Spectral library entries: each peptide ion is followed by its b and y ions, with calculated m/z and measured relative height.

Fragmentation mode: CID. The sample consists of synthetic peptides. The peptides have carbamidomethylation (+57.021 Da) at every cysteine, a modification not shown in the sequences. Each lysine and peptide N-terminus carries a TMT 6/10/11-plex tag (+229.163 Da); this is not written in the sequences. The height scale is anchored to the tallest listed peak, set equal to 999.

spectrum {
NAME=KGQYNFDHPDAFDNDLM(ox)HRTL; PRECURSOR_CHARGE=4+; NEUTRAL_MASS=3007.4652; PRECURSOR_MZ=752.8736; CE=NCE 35
294.2177 <15> "b1^2"
337.1761 <30> "y5^2"
386.7577 <30> "b3^2"
389.2507 <60> "y3"
393.7182 <15> "y6^2"
450.2153 <15> "y11^3"
451.2317 <45> "y7^2"
468.2894 <30> "b4^2"
483.5944 <104> "b8^3"
508.2531 <119> "y8^2"
515.9453 <30> "b9^3"
525.3109 <30> "b5^2"
526.3096 <119> "y4"
554.2877 <373> "b10^3"
565.7666 <30> "y9^2"
566.5948 <30> "y14^3"
577.9667 <179> "b11^3"
587.4281 <104> "b1"
598.8450 <30> "b6^2"
604.9372 <30> "y15^3"
626.9895 <104> "b12^3"
639.3008 <45> "y10^2"
644.4496 <60> "b2"
653.9600 <45> "y16^3"
656.3585 <716> "b7^2"
665.3318 <403> "b13^3"
673.3450 <164> "y5"
674.8193 <149> "y11^2"
691.9743 <75> "y17^3"
703.3461 <373> "b14^3"
724.8880 <999> "b8^2"
732.3328 <581> "y12^2"
741.6884 <224> "b15^3"
772.5081 <89> "b3"
773.4144 <45> "b9^2"
779.3831 <75> "b16^3"
780.8592 <179> "y13^2"
786.4291 <89> "y6"
789.0150 <30> "y19^3"
808.0221 <30> "y20^3"
828.3949 <60> "b17^3"
830.9279 <164> "b10^2"
849.3887 <75> "y14^2"
866.4464 <75> "b11^2"
874.0812 <60> "b18^3"
901.4560 <60> "y7"
906.9021 <45> "y15^2"
959.7975 <45> "b20^3"
980.4363 <30> "y16^2"
997.4941 <164> "b13^2"
1015.4990 <104> "y8"
1049.6144 <45> "b5"
1054.5155 <15> "b14^2"
1112.0291 <45> "b15^2"
1130.5259 <60> "y9"
1168.5710 <15> "b16^2"
1196.6829 <15> "b6"
1277.5942 <45> "y10"
1311.7097 <30> "b7"
1348.6315 <60> "y11"
}

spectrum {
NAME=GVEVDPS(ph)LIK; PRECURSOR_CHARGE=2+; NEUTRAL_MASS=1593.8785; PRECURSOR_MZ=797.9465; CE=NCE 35
376.2757 <130> "y1"
386.2601 <60> "b2"
489.3598 <50> "y2"
515.3027 <40> "b3"
602.4438 <60> "y3"
605.3201 <10> "y8^2"
614.3711 <40> "b4"
654.8543 <10> "y9^2"
729.3980 <999> "b5"
769.4422 <320> "y4"
866.4950 <330> "y5"
981.5219 <20> "y6"
993.4492 <10> "b7"
1080.5903 <10> "y7"
1219.6173 <50> "b9"
}

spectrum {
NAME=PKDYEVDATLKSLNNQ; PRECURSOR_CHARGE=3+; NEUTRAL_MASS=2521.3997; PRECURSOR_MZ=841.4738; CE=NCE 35
261.1194 <20> "y2"
342.7441 <20> "b2^2"
375.1623 <30> "y3"
400.2575 <529> "b3^2"
481.7892 <40> "b4^2"
488.2463 <30> "y4"
523.3138 <10> "y7^2"
546.3105 <240> "b5^2"
573.8376 <30> "y8^2"
575.2784 <70> "y5"
595.8447 <190> "b6^2"
653.3582 <999> "b7^2"
688.8768 <280> "b8^2"
739.4006 <330> "b9^2"
780.9252 <10> "y12^2"
795.9426 <190> "b10^2"
799.5078 <60> "b3"
932.5363 <250> "y6"
962.5712 <10> "b4"
974.5715 <869> "b11^2"
1018.0876 <100> "b12^2"
1045.6204 <100> "y7"
1074.6296 <420> "b13^2"
1091.6138 <40> "b5"
1098.5992 <10> "y15^2"
1131.6511 <300> "b14^2"
1146.6680 <100> "y8"
1188.6725 <170> "b15^2"
1190.6821 <30> "b6"
1217.7051 <160> "y9"
1305.7091 <70> "b7"
1332.7321 <60> "y10"
1376.7462 <20> "b8"
1431.8004 <20> "y11"
1477.7938 <10> "b9"
1723.9064 <60> "y13"
}

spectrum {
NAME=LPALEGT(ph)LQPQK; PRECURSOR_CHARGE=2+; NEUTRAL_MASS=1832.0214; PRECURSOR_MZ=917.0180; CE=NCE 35
343.2543 <300> "b1"
376.2757 <290> "y1"
440.3070 <10> "b2"
504.3343 <30> "y2"
511.3441 <70> "b3"
512.2755 <10> "y6^2"
540.7863 <40> "y7^2"
601.3871 <999> "y3"
624.4282 <110> "b4"
661.8495 <20> "y9^2"
697.3681 <150> "y10^2"
729.4457 <529> "y4"
745.8945 <140> "y11^2"
753.4708 <420> "b5"
810.4922 <70> "b6"
842.5297 <480> "y5"
991.5063 <20> "b7"
1023.5437 <20> "y6"
1080.5652 <80> "y7"
1104.5903 <20> "b8"
1209.6078 <30> "y8"
1232.6489 <400> "b9"
1322.6919 <30> "y9"
1329.7017 <20> "b10"
1393.7290 <180> "y10"
1457.7603 <80> "b11"
1490.7817 <200> "y11"
}